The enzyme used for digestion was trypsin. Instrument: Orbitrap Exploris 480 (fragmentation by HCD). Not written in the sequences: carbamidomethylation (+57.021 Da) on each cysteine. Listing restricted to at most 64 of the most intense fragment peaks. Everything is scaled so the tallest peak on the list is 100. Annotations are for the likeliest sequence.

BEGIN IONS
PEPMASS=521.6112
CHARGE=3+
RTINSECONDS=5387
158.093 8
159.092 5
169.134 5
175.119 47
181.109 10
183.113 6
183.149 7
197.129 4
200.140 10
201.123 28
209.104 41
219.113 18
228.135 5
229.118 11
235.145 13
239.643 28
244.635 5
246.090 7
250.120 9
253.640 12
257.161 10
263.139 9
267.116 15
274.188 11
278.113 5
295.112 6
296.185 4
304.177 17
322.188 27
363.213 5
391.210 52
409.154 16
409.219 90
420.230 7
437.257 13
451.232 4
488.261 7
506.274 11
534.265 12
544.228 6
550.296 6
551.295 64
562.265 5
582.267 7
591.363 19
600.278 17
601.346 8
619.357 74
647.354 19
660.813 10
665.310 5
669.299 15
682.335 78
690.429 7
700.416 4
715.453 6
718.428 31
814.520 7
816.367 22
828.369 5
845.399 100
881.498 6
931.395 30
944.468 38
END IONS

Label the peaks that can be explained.
845.399 = y6, 409.219 = b4, 682.335 = y5, 619.357 = b6, 551.295 = y4, 391.210 = b4-18, 175.119 = y1, 209.104 = b2, 944.468 = y7, 718.428 = b7, 201.123 = LS internal, 322.188 = b3, 591.363 = a6, 304.177 = b3-18, 409.154 = YMN internal, 267.116 = YM-28 internal, 235.145 = VY-28 internal, 534.265 = y4-17, 253.640 = b5^2, 274.188 = y2, 506.274 = b5, 181.109 = a2, 257.161 = y2-17, 263.139 = VY internal, 250.120 = NY-28 internal, 601.346 = b6-18, 158.093 = y1-17, 488.261 = b5-18, 690.429 = a7, 246.090 = MN internal, 183.113 = LS-18 internal, 295.112 = YM internal, 881.498 = b8, 665.310 = y5-17, 828.369 = y6-17, 278.113 = NY internal, 244.635 = b5-18^2, 700.416 = b7-18

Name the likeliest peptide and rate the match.
HALSPIVYMNYVR
Match probability: 0.99

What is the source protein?
Egg-specific protein (693022, Q17219), residues 352 to 364.

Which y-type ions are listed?
y1, y2, y4, y5, y6 and y7.

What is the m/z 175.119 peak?
What appears at m/z 175.119 is y1, namely the last residue (R), charge 1+.